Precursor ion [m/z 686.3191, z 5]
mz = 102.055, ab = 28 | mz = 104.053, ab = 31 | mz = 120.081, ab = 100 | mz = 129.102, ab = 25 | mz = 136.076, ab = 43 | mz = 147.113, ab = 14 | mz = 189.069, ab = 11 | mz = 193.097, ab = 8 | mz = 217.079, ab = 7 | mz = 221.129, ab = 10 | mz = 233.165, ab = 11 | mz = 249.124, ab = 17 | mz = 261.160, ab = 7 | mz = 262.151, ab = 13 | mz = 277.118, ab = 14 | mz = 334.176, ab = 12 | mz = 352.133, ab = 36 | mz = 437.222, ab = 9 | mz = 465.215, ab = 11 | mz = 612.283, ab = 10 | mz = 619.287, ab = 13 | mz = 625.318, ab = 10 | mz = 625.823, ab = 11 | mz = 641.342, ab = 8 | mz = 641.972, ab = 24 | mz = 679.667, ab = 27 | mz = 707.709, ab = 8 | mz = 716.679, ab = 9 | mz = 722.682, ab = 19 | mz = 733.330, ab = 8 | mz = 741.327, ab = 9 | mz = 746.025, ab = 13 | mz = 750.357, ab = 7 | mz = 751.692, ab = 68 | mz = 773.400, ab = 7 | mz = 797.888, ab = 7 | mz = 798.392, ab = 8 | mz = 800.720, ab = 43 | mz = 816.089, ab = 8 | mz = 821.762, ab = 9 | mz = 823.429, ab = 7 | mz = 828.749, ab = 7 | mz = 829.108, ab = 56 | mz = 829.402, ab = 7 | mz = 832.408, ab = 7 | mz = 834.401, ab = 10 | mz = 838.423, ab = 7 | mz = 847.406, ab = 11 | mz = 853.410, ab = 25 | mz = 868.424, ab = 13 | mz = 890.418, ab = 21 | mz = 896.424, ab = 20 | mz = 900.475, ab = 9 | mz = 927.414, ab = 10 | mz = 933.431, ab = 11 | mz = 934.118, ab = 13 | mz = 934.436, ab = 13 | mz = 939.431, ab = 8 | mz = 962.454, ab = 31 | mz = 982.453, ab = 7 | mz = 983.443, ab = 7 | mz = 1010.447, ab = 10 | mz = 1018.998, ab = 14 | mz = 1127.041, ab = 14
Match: MGYLFEEGTFSEIGMHVRHNC(+71.04)HNFGMGKK [0.60]
Interpreted peaks: 120.081 -> immonium F, 751.692 -> y19+++, 800.720 -> y20+++, 136.076 -> immonium Y, 352.133 -> b3, 104.053 -> immonium M, 962.454 -> y16++, 102.055 -> immonium E, 679.667 -> y17+++, 853.410 -> y22+++, 129.102 -> y1-H2O, 641.972 -> y16+++, 896.424 -> y23+++, 722.682 -> y18+++, 249.124 -> int TF, 147.113 -> y1, 1018.998 -> y17++, 1127.041 -> y19++, 277.118 -> int FE, 868.424 -> y14++, 334.176 -> int GYL, 189.069 -> b2, 465.215 -> b4, 233.165 -> int LF-CO, 612.283 -> b5, 221.129 -> int TF-CO, 834.401 -> y21+++, 437.222 -> a4, 741.327 -> b6, 939.431 -> y24+++, 261.160 -> int LF, 750.357 -> y12++

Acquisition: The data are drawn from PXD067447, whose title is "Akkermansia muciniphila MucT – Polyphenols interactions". The sample analysed here came from Akkermansia muciniphila ATCC BAA-835. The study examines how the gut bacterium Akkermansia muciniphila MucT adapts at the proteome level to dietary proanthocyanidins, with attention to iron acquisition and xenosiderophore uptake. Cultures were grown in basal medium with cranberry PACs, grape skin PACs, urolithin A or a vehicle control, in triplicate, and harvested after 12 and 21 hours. Conditions of this sample: strain: MucT (ATCC BAA-835); material: cells; medium: basal medium; treatment: vehicle control; time: 21 h. Peptides were generated by digestion with trypsin. Instrument and fragmentation method: Orbitrap Exploris 480, HCD.